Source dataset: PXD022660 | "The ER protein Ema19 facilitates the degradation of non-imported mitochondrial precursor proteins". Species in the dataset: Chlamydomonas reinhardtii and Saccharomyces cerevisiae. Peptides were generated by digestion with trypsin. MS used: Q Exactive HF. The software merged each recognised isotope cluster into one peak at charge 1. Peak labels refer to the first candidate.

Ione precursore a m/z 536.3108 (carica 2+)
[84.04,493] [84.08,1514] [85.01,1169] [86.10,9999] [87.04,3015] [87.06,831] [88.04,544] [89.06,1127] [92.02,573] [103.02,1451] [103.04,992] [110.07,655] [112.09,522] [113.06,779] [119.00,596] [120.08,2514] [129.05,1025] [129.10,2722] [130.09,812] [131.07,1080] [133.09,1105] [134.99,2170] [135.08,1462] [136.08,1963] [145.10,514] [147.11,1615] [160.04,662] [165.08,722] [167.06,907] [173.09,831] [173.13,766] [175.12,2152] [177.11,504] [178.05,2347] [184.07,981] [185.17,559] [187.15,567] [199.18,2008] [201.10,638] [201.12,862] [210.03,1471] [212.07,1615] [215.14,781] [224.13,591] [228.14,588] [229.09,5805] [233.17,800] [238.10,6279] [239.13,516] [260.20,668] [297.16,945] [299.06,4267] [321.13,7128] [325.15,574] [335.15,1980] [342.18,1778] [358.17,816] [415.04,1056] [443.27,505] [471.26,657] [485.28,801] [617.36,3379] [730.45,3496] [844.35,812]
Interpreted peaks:
- 147.11: y1+
- 260.20: y2+
- 617.36: y6+
- 730.45: y7+
- 229.09: b2+
- 342.18: b3+
- 129.10: y1-H2O+
- 130.09: y1-NH3+
- 212.07: b2-NH3+
- 325.15: b3-NH3+
- 87.06: a1+
- 201.10: a2+
- 358.17: int(GSNV)
- 84.08: immonium K-NH3
- 86.10: immonium L/I
Proposed peptide: NNILGSNVLK, 99%
Elemental formula: C46H82N14O15
Calculated mass: 1070.6084 Da
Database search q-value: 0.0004
From protein: Exosome complex component RRP43 (RRP43, P25359)
Taxon: Saccharomyces cerevisiae
Precursor neutral mass: 1070.607 Da